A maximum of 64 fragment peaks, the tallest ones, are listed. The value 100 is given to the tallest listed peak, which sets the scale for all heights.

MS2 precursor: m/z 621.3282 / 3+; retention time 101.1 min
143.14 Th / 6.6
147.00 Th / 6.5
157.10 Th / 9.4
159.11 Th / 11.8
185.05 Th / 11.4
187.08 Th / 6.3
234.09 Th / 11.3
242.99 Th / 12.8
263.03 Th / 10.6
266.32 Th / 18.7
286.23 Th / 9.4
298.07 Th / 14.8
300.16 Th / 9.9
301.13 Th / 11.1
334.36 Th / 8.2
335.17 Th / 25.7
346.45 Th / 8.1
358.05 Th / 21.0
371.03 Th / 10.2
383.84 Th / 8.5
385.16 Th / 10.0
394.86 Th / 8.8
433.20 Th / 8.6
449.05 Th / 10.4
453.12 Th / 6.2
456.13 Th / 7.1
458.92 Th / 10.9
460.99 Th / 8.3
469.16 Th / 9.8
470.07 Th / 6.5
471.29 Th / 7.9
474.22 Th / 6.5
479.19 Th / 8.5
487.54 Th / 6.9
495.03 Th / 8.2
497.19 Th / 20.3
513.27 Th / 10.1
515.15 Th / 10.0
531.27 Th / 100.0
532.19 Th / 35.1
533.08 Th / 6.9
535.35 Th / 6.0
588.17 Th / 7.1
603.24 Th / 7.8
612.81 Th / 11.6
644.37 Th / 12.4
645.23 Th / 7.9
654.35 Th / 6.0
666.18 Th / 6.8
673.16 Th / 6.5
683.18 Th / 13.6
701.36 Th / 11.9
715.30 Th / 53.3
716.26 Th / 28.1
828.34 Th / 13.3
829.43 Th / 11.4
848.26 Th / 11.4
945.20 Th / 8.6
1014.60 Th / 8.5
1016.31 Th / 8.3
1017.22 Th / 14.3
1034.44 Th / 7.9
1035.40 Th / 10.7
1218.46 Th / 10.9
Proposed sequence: EGTNLWFDAIAIPVTSK
P(correct): 0.99
Elemental formula: C86H132N20O26
Error: +0.3 ppm
Share of listed intensity explained: 53%
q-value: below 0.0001
Organism: Filifactor alocis
Observed mass: 1860.963 Da
Fragment assignments:
143.14 Th / 6.6 unassigned
147.00 Th / 6.5 y1
157.10 Th / 9.4 unassigned
159.11 Th / 11.8 immonium W
185.05 Th / 11.4 unassigned
187.08 Th / 6.3 b2
234.09 Th / 11.3 y2
242.99 Th / 12.8 unassigned
263.03 Th / 10.6 unassigned
266.32 Th / 18.7 y5++
286.23 Th / 9.4 unassigned
298.07 Th / 14.8 unassigned
300.16 Th / 9.9 unassigned
301.13 Th / 11.1 unassigned
334.36 Th / 8.2 unassigned
335.17 Th / 25.7 y3
346.45 Th / 8.1 unassigned
358.05 Th / 21.0 unassigned
371.03 Th / 10.2 unassigned
383.84 Th / 8.5 unassigned
385.16 Th / 10.0 b4-NH3
394.86 Th / 8.8 unassigned
433.20 Th / 8.6 unassigned
449.05 Th / 10.4 unassigned
453.12 Th / 6.2 unassigned
456.13 Th / 7.1 unassigned
458.92 Th / 10.9 unassigned
460.99 Th / 8.3 unassigned
469.16 Th / 9.8 unassigned
470.07 Th / 6.5 unassigned
471.29 Th / 7.9 unassigned
474.22 Th / 6.5 unassigned
479.19 Th / 8.5 unassigned
487.54 Th / 6.9 unassigned
495.03 Th / 8.2 unassigned
497.19 Th / 20.3 b5-H2O
513.27 Th / 10.1 y5-H2O
515.15 Th / 10.0 b5
531.27 Th / 100.0 y5
532.19 Th / 35.1 y5 M+1
533.08 Th / 6.9 unassigned
535.35 Th / 6.0 unassigned
588.17 Th / 7.1 unassigned
603.24 Th / 7.8 unassigned
612.81 Th / 11.6 unassigned
644.37 Th / 12.4 y6
645.23 Th / 7.9 unassigned
654.35 Th / 6.0 unassigned
666.18 Th / 6.8 unassigned
673.16 Th / 6.5 unassigned
683.18 Th / 13.6 b6-H2O
701.36 Th / 11.9 b6
715.30 Th / 53.3 y7
716.26 Th / 28.1 y7 M+1
828.34 Th / 13.3 y8
829.43 Th / 11.4 unassigned
848.26 Th / 11.4 b7
945.20 Th / 8.6 unassigned
1014.60 Th / 8.5 y10
1016.31 Th / 8.3 unassigned
1017.22 Th / 14.3 unassigned
1034.44 Th / 7.9 b9
1035.40 Th / 10.7 unassigned
1218.46 Th / 10.9 b11

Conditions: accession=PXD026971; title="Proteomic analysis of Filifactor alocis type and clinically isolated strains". The sample material stems from Filifactor alocis. Sample conditions: material: cells; medium: fastidious anaerobe agar; time: 3 days; extract: tryptic digest (PreOmics iST). Proteins were subjected to digestion with trypsin. Instrument and fragmentation method: Orbitrap Fusion, HCD. The fragment scans are low resolution (about ±0.5 m/z).